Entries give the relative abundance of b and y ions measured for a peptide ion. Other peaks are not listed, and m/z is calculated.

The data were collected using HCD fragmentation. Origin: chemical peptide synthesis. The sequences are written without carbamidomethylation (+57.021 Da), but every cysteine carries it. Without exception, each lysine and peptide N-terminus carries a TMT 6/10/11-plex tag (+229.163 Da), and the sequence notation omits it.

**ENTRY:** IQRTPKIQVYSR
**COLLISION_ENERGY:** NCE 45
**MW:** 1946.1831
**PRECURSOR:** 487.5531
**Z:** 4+
175.119,960 <y1>;
262.151,300 <y2>;
314.211,310 <b3(2+)>;
343.254,890 <b1>;
394.929,250 <b6(3+)>;
425.214,480 <y3>;
432.624,100 <b7(3+)>;
471.313,550 <b2>;
475.310,380 <b8(3+)>;
524.283,530 <y4>;
561.845,210 <y7(2+)>;
591.698,110 <b11(3+)>;
610.372,1000 <y8(2+)>;
627.414,110 <b3>;
652.341,530 <y5>;
660.896,150 <y9(2+)>;
712.461,180 <b8(2+)>;
765.425,390 <y6>;
825.514,170 <b5>

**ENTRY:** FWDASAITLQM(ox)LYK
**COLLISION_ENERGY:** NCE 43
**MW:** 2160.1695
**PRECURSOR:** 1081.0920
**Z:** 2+
376.276,640 <y1>;
377.239,660 <b1>;
539.339,440 <y2>;
563.318,200 <b2>;
652.423,170 <y3>;
678.345,1000 <b3>;
749.382,280 <b4>;
836.414,490 <b5>;
907.451,480 <b6>;
1020.535,260 <b7>;
1121.583,100 <b8>;
1234.667,40 <b9>;
1362.725,40 <b10>

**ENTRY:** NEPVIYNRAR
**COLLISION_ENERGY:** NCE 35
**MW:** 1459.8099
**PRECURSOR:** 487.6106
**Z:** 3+
175.119,240 <y1>;
246.156,70 <y2>;
344.213,120 <b1>;
396.727,60 <y6(2+)>;
446.262,40 <y7(2+)>;
473.256,1000 <b2>;
494.788,460 <y8(2+)>;
516.300,60 <y4>;
559.309,70 <y9(2+)>;
570.308,180 <b3>;
608.338,140 <b8(2+)>;
643.856,120 <b9(2+)>;
669.377,520 <b4>;
679.363,130 <y5>;
782.461,130 <b5>;
792.448,60 <y6>

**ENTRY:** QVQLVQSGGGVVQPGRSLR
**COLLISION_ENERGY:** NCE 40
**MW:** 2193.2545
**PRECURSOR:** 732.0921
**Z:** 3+
175.119,450 <y1>;
288.203,40 <y2>;
343.209,120 <y6(2+)>;
358.229,580 <b1>;
375.235,100 <y3>;
407.238,40 <y7(2+)>;
456.772,60 <y8(2+)>;
457.297,410 <b2>;
506.307,30 <y9(2+)>;
531.336,10 <y4>;
534.817,20 <y10(2+)>;
563.328,30 <y11(2+)>;
585.356,1000 <b3>;
588.358,20 <y5>;
591.839,50 <y12(2+)>;
635.355,90 <y13(2+)>;
685.410,210 <y6>;
698.440,930 <b4>;
748.918,110 <y15(2+)>;
797.508,520 <b5>;
805.460,120 <y16(2+)>;
813.469,70 <y7>;
869.490,140 <y17(2+)>;
910.521,60 <b16(2+)>;
912.537,80 <y8>;
919.024,190 <y18(2+)>;
925.567,170 <b6>;
954.037,20 <b17(2+)>;
1010.579,110 <b18(2+)>;
1012.599,60 <b7>;
1068.627,30 <y10>;
1069.620,30 <b8>;
1125.649,40 <y11>;
1126.642,50 <b9>;
1182.670,70 <y12>;
1183.663,170 <b10>;
1269.702,110 <y13>;
1282.732,50 <b11>;
1397.761,70 <y14>;
1496.829,30 <y15>

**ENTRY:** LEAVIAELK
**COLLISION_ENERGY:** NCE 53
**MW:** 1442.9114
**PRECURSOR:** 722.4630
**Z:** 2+
343.254,490 <b1>;
376.276,200 <y1>;
472.297,1000 <b2>;
489.360,100 <y2>;
543.334,640 <b3>;
618.402,20 <y3>;
642.402,240 <b4>;
689.440,30 <y4>;
755.486,60 <b5>;
802.524,10 <y5>;
826.524,20 <b6>

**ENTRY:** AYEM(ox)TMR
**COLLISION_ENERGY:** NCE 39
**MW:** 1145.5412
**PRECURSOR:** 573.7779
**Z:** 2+
175.119,1000 <y1>;
301.207,460 <b1>;
306.159,360 <y2>;
407.207,130 <y3>;
464.271,390 <b2>;
554.242,50 <y4>;
593.313,750 <b3>;
740.349,130 <b4>;
841.396,110 <b5>;
972.437,40 <b6>

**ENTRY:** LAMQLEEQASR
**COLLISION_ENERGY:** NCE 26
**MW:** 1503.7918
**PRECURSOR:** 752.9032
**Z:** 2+
175.119,410 <y1>;
262.151,90 <y2>;
333.188,90 <y3>;
343.254,960 <b1>;
414.291,630 <b2>;
461.247,590 <y4>;
545.332,360 <b3>;
590.289,540 <y5>;
673.390,460 <b4>;
719.332,250 <y6>;
786.474,380 <b5>;
832.416,280 <y7>;
915.517,660 <b6>;
960.474,280 <y8>;
1044.560,510 <b7>;
1091.515,480 <y9>;
1162.552,1000 <y10>;
1172.618,210 <b8>;
1243.655,160 <b9>;
1330.687,170 <b10>

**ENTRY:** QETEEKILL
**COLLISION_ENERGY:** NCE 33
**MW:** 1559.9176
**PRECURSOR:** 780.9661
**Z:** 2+
358.229,230 <b1>;
487.271,200 <b2>;
588.319,100 <b3>;
602.335,490 <b6(2+)>;
658.877,940 <b7(2+)>;
715.419,1000 <b8(2+)>;
715.528,80 <y4>;
717.362,120 <b4>;
844.570,90 <y5>;
846.404,120 <b5>;
973.613,40 <y6>;
1074.661,90 <y7>;
1203.703,90 <y8>

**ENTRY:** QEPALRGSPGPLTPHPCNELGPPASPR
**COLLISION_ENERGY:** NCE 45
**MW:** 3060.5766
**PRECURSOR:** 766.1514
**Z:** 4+
175.119,220 <y1>;
272.172,160 <y2>;
312.677,30 <y6(2+)>;
341.188,10 <y7(2+)>;
358.229,250 <b1>;
359.204,70 <y3>;
430.241,40 <y4>;
462.777,60 <b6(2+)>;
487.271,370 <b2>;
491.288,30 <b7(2+)>;
527.294,150 <y5>;
534.804,110 <b8(2+)>;
583.330,20 <b9(2+)>;
584.324,40 <b3>;
611.841,1000 <b10(2+)>;
624.346,320 <y6>;
655.361,140 <b4>;
660.367,140 <b11(2+)>;
681.368,460 <y7>;
716.909,240 <b12(2+)>;
767.433,200 <b13(2+)>;
768.445,110 <b5>;
794.452,310 <y8>;
815.959,30 <b14(2+)>;
884.489,80 <b15(2+)>;
923.495,100 <y9>;
1037.537,190 <y10>;
1068.600,50 <b8>;
1197.568,140 <y11>;
1222.674,50 <b10>;
1294.621,320 <y12>

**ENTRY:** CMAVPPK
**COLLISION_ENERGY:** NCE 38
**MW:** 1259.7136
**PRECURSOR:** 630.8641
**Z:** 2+
376.276,530 <y1>;
390.201,210 <b1>;
473.328,280 <y2>;
521.241,200 <b2>;
570.381,1000 <y3>;
592.278,660 <b3>;
669.450,80 <y4>;
691.347,640 <b4>;
740.487,20 <y5>;
871.527,40 <y6>

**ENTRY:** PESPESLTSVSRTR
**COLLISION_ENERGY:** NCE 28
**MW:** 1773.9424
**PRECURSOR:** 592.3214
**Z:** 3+
175.119,481 <y1>;
276.167,111 <y2>;
353.204,74 <y6(2+)>;
403.728,111 <y7(2+)>;
456.266,222 <b2>;
460.270,111 <y8(2+)>;
503.786,1000 <y9(2+)>;
519.300,185 <y4>;
543.298,333 <b3>;
616.833,259 <y11(2+)>;
618.368,148 <y5>;
660.349,629 <y12(2+)>;
705.400,185 <y6>;
769.393,481 <b5>;
800.923,481 <b13(2+)>;
806.448,148 <y7>;
856.425,333 <b6>;
969.509,185 <b7>

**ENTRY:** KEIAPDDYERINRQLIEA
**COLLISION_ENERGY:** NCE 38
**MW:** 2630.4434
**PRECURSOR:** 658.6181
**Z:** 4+
219.098,29 <y2>;
294.218,118 <b1(2+)>;
358.739,529 <b2(2+)>;
415.281,353 <b3(2+)>;
450.800,441 <b4(2+)>;
556.839,676 <b6(2+)>;
559.307,88 <b10(3+)>;
587.428,88 <b1>;
614.353,1000 <b7(2+)>;
635.016,59 <b12(3+)>;
687.049,147 <b13(3+)>;
695.885,59 <b8(2+)>;
702.883,853 <y11(2+)>;
716.471,29 <b2>;
760.406,471 <b9(2+)>;
843.468,29 <y7>;
866.437,118 <y14(2+)>;
900.592,59 <b4>;
901.955,88 <y15(2+)>;
956.552,88 <y8>;
958.497,88 <y16(2+)>;
1023.019,29 <y17(2+)>

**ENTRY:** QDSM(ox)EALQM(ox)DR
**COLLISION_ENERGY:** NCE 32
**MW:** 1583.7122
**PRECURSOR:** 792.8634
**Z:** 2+
175.119,875 <y1>;
290.146,125 <y2>;
358.229,375 <b1>;
473.256,1000 <b2>;
560.288,125 <b3>;
749.361,188 <y6>;
836.366,188 <b5>;
907.403,188 <b6>;
1020.487,250 <b7>;
1112.471,125 <y9>;
1148.546,125 <b8>;
1410.608,62 <b10>

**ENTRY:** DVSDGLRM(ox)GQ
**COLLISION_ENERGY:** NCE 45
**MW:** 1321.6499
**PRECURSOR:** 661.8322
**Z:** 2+
147.076,220 <y1>;
204.098,154 <y2>;
345.197,846 <b1>;
444.266,319 <b2>;
486.769,132 <b7(2+)>;
531.298,231 <b3>;
646.325,989 <b4>;
677.340,22 <y6>;
703.346,1000 <b5>;
816.430,406 <b6>